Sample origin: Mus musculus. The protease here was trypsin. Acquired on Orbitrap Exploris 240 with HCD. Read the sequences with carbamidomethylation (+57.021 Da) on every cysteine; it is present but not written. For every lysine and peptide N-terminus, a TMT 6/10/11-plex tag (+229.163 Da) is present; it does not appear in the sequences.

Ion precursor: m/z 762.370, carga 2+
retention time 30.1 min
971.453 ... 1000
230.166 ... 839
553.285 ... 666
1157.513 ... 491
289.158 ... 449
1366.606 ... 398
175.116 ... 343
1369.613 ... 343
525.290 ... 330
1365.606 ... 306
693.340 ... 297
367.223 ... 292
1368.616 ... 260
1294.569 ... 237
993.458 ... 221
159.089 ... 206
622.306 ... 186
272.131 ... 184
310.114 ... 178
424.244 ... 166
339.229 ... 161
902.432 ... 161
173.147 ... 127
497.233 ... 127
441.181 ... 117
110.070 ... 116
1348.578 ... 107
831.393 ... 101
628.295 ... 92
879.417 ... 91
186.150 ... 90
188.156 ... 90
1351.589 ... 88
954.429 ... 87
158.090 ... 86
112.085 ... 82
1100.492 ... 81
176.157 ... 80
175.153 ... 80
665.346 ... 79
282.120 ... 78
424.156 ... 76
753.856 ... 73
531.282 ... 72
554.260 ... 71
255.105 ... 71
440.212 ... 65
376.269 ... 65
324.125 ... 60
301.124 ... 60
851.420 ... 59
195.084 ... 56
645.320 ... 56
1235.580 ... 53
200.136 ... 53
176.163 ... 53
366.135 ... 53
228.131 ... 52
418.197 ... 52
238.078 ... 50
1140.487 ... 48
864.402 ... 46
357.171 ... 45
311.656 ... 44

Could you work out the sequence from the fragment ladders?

Precursor: m/z 762.370; charge: 2+; neutral mass: 1522.725 Da.

In the y series, reading runs from the C-terminus and begins at water plus a proton (19.018):
y1 175.116: +156.098 = R
y2 289.158: +114.042 = N
y3 418.197: +129.039 = E
y4 531.282: +113.085 = L/I
y5 645.320: +114.038 = N
y6 831.393: +186.073 = W
y7 902.432: +71.039 = A
y8 971.453: +69.021 = S(-18.01)
y9 1100.492: +129.039 = E
y10 1157.513: +57.021 = G
MH+ minus the last y ion: 366.22 = H with the terminal +229.16

b ladder from the N-terminus, baseline proton = 1.007:
b1 367.223: +366.216 = H with the terminal +229.16
b2 424.244: +57.021 = G
b3 553.285: +129.041 = E
b4 622.306: +69.021 = S(-18.01)
b5 693.340: +71.034 = A
b6 879.417: +186.077 = W
b7 993.458: +114.041 = N
b9 1235.580: +242.122 = a gap that may be E + L/I (this step gives no order)
Subtract the last b ion from the whole peptide (MH+, less water): 270.14 = a gap that may be N + R (this step gives no order)

HGES[Dehydrated]AWNLENR, calculated mass 1522.748 Da, is the peptide that was matched. The mass differences alone cannot distinguish L from I.

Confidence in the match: 90%
Fragment assignments: 175.116: y1+ +R, 289.158: y2+ +N, 418.197: y3+ +E, 531.282: y4+ +L, 645.320: y5+ +N, 831.393: y6+ +W, 902.432: y7+ +A, 971.453: y8+ +S[Dehydrated], 1100.492: y9+ +E, 1157.513: y10+ +G, 367.223: b1+ +H, 424.244: b2+ +G, 553.285: b3+ +E, 622.306: b4+ +S[Dehydrated], 693.340: b5+ +A, 879.417: b6+ +W, 440.212: b6++, 993.458: b7+ +N, 497.233: b7++, 1235.580: b9+ +LE, 158.090: y1-NH3+, 272.131: y2-NH3+, 628.295: y5-NH3+, 954.429: y8-NH3+, 1140.487: y10-NH3+, 339.229: a1+, 525.290: a3+, 665.346: a5+, 851.420: a6+, 753.856: precursor-NH3++, 200.136: internal NL-CO, 228.131: internal NL, 301.124: internal WN, 357.171: internal NLE, 441.181: internal S[Dehydrated]AWN, 110.070: imm H, 112.085: imm R-NH3, 159.089: imm W, 230.166: whole tag